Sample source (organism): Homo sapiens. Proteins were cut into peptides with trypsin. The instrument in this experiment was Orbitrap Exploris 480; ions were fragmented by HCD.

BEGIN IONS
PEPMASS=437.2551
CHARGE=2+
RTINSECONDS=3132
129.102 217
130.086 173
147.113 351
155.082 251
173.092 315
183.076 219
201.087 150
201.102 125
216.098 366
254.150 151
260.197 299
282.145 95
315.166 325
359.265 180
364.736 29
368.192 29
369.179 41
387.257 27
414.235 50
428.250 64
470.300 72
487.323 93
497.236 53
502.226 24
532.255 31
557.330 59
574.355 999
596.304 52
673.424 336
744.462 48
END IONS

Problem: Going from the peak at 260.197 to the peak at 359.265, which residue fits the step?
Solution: The distance between the peaks is 99.068, which fits the residue mass of valine (V), 99.068.

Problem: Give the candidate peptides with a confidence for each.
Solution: EAVSQVLK
Certainty: near certain, 99%

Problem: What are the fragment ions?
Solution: y1-H2O at 129.102, y1-NH3 at 130.086, y1 at 147.113, a2 at 173.092, b2-H2O at 183.076, b2 at 201.087, internal-SQ at 216.098, y2 at 260.197, b3-H2O at 282.145, internal-VSQ at 315.166, y3 at 359.265, b4-H2O at 369.179, internal-VSQV at 414.235, parent-H2O 2+ at 428.250, y4-NH3 at 470.300, y4 at 487.323, b5-H2O at 497.236, y5-NH3 at 557.330, y5 at 574.355, b6-H2O at 596.304, y6 at 673.424, y7 at 744.462

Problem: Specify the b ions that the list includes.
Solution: b2.

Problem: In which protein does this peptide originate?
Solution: Transcription factor SOX-9 (SOX9, P48436), residues 75 to 82.

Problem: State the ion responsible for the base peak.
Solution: m/z 574.355 = y5; the last 5 residues (SQVLK), charge 1+.

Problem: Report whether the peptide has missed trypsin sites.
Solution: The peptide contains none.